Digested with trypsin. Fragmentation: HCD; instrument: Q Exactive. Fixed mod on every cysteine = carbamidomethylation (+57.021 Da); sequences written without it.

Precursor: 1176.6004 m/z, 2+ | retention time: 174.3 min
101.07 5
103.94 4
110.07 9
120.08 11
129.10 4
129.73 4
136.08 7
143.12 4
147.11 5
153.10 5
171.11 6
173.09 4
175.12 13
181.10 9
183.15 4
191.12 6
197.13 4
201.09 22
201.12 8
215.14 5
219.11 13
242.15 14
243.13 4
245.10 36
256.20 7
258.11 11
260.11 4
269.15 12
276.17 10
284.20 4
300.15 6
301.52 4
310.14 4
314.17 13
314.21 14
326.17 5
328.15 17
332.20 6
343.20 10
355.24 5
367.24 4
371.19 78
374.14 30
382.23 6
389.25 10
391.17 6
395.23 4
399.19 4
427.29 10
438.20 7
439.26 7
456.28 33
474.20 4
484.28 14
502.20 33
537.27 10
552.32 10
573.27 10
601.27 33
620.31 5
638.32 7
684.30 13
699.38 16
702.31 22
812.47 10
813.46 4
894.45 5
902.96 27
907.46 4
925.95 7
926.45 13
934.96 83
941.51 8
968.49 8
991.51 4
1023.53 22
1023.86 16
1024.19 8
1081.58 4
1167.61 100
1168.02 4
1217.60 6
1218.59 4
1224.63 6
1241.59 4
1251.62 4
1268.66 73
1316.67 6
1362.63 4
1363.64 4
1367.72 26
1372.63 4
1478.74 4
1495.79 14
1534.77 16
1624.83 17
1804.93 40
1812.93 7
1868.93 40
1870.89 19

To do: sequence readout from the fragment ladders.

Converting the precursor at m/z 1176.6004 (2+) to neutral mass gives 2351.186 Da.

The y series is read from the C-terminus and starts from water plus a proton (19.018):
y1 175.12: +156.10 = R
y2 276.17: +101.05 = T
y3 389.25: +113.08 = L/I
y4 552.32: +163.07 = Y
y5 699.38: +147.06 = F
y6 812.47: +113.09 = L/I
y7 941.51: +129.04 = E
y9 1167.61: +226.10 = possibly E + P
y10 1268.66: +101.05 = T
y11 1367.72: +99.06 = V
y12 1495.79: +128.07 = Q
y13 1624.83: +129.04 = E
y15 1868.93: +244.10 = possibly M(+15.99) + P
From: last y ion; to: whole peptide (MH+); difference: 483.26 = a gap, not read here

The b ions, taken from the N-terminus, build up from a proton (1.007):
b2 201.09: +200.08 = possibly A + E
b3 314.17: +113.08 = L/I
b4 371.19: +57.02 = G
b5 484.28: +113.09 = L/I

Reading, N- to C-terminus: {200.08}LGL{244.10}EQVT{226.10}ELFYLTR (unresolved stretches are given as masses). L = Leu or Ile.

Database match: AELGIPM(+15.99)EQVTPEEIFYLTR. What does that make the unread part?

- AE: calculated 200.080, observed 200.08
- PM(+15.99): calculated 244.088, observed 244.10
- PE: calculated 226.095, observed 226.10
Calculated mass 2351.172 Da; observed 2351.186 Da.

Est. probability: 90%
Fragment annotation: imm. Q 101.07, imm. F 120.08, imm. Y 136.08, LG-CO internal 143.12, LG internal 171.11, a2 173.09, y1 175.12, LT-H2O internal 197.13, b2 201.09, VT internal 201.12, LT internal 215.14, EL internal 243.13, PM(+15.99) internal 245.10, EQ internal 258.11, y2 276.17, LGI internal 284.20, ELG internal 300.15, TPE-H2O internal 310.14, b3 314.17, TPE internal 328.15, a4 343.20, b4 371.19, PM(+15.99)E internal 374.14, y3 389.25, a5 456.28, b5 484.28, PM(+15.99)EQ internal 502.20, y4 552.32, PM(+15.99)EQV internal 601.27, y5 699.38, PM(+15.99)EQVT internal 702.31, y6 812.47, y15-CH4SO²⁺ 902.96, y15-H2O²⁺ 925.95, y15-NH3²⁺ 926.45, y15²⁺ 934.96, y7 941.51, y16²⁺ 991.51, y9 1167.61, y10-NH3 1251.62, y10 1268.66, y11 1367.72, y12 1495.79, y13 1624.83, y15-CH4SO 1804.93, y15 1868.93